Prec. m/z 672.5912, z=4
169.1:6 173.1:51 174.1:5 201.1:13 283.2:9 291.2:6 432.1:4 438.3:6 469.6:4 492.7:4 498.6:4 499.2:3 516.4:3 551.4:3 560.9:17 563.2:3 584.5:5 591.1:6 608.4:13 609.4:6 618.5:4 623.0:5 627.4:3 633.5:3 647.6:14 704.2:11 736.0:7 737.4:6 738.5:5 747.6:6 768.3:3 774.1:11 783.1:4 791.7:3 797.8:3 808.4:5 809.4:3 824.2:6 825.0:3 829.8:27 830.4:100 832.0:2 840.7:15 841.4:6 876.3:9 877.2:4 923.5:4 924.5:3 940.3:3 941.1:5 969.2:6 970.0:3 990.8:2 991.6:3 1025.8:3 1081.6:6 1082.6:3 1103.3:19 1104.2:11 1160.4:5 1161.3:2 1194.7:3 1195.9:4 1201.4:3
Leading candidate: TVPANPQTHDRYIISADAEGLFSGK 0.99
Chemical formula: C118H183N33O39 | Theoretical neutral mass: 2686.3351 Da | Share of listed intensity explained: 35% | Backbone bonds with an ion: 12 of 24 | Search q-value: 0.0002 | Protein match: Major tropism determinant N-terminal domain-containing protein (Ccel_1095, B8HZV4) | Protein's organism: Ruminiclostridium cellulolyticum | Neutral mass: 2686.336 Da | Order taken from the database: T1-V2, P3-A4, P6-I13, S15-A16, S23-K25
Fragment assignments: 173.1 -> a2, 201.1 -> b2, 291.2 -> y3, 438.3 -> y4, 551.4 -> y5, 608.4 -> y6, 737.4 -> y7, 747.6 -> b13^2, 774.1 -> y21^3, 808.4 -> y8, 829.8 -> y23^3, 923.5 -> y9, 924.5 -> y9 iso1, 1081.6 -> y11, 1082.6 -> y11 iso1, 1103.3 -> y20^2, 1194.7 -> y12

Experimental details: The digestion used trypsin. Acquired on LTQ Orbitrap Elite with HCD. The fragment scans are low resolution (about ±0.5 m/z).